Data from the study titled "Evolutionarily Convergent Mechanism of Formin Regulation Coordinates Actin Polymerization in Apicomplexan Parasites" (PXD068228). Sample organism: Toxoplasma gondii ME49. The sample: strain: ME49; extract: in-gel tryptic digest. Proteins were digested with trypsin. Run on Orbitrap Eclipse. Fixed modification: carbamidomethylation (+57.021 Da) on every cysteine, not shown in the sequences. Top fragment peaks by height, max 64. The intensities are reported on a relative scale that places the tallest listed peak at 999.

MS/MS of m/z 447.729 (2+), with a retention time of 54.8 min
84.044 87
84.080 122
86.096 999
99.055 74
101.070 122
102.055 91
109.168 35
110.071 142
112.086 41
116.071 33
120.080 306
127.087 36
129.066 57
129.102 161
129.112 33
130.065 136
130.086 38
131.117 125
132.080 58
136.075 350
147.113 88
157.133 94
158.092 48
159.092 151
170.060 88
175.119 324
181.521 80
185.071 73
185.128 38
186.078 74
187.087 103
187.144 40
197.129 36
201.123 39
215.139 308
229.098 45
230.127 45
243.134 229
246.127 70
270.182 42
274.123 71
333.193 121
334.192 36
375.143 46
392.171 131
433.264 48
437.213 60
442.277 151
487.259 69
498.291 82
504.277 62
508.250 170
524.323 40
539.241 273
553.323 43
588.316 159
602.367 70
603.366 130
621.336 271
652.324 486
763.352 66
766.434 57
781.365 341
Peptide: LCLAFDR (99%)
Monoisotopic mass: 893.4429 Da; Cleavages seen: 5 of 6; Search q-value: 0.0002; Organism: Toxoplasma gondii; Measured neutral mass: 893.443 Da
Labelled peaks: Imm-L/I 86.096; Imm-R-NH3 112.086; Imm-F 120.080; Imm-R 129.112; y1-NH3+ 158.092; y1+ 175.119; a2+ 246.127; b2+ 274.123; y3+ 437.213; y4+ 508.250; y5+ 621.336; y6-H2O+ 763.352; y6+ 781.365